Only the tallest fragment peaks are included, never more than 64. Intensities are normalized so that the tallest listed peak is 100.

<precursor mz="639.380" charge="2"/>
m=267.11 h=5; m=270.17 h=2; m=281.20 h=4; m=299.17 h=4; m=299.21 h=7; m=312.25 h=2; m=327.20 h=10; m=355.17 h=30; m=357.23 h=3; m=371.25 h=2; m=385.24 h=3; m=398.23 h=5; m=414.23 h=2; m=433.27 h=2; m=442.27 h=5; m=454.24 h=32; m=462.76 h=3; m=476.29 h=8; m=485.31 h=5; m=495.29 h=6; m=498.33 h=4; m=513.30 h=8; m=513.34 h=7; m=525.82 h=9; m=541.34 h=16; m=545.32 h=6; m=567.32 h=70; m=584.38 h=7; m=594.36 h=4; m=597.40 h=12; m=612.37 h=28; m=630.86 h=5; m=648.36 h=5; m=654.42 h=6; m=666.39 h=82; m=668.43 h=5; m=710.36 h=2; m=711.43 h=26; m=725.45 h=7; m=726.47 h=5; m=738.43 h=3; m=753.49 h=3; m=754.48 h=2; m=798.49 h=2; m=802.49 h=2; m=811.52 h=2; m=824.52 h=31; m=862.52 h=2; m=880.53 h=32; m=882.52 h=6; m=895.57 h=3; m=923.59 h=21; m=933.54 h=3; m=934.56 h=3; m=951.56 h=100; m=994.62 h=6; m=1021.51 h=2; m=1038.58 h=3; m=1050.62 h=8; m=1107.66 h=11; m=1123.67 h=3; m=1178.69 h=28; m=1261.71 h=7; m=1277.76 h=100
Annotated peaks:
- y3, 355.17
- y4, 454.24
- y5, 567.32
- y6, 666.39
- y7, 880.53
- y8, 951.56
- y8++, 476.29
- y9, 1050.62
- y9++, 525.82
- y10, 1107.66
- y11, 1178.69
- b4, 327.20
- b5, 398.23
- b6, 612.37
- b7, 711.43
- b8, 824.52
- b9, 923.59
- b10, 994.62
- y2-NH3, 267.11
- b6-H2O, 594.36
- a4, 299.21
- precursor, 1277.76
- int(VAQ), 299.17
- int(VAK(+86.04)), 385.24
- int(AK(+86.04)VL), 498.33
Call: VAGVAK(+86.04)VLVAQH
Estimated probability: 90%
Mods: hydroxyisobutyrylation on K6; Cleavages seen: 10 of 11; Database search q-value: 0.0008; Protein match: Electron transfer flavoprotein subunit alpha, mitochondrial (Etfa, Q99LC5); Organism: Mus musculus; Stretches of unproven order: Q11-H12

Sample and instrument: Organism of origin: Mus musculus. Conditions of this sample: material: kidney. Digestion: trypsin. Instrument for these spectra: timsTOF Pro. Where isotope peaks gave a fragment's charge, it was converted to its singly charged m/z.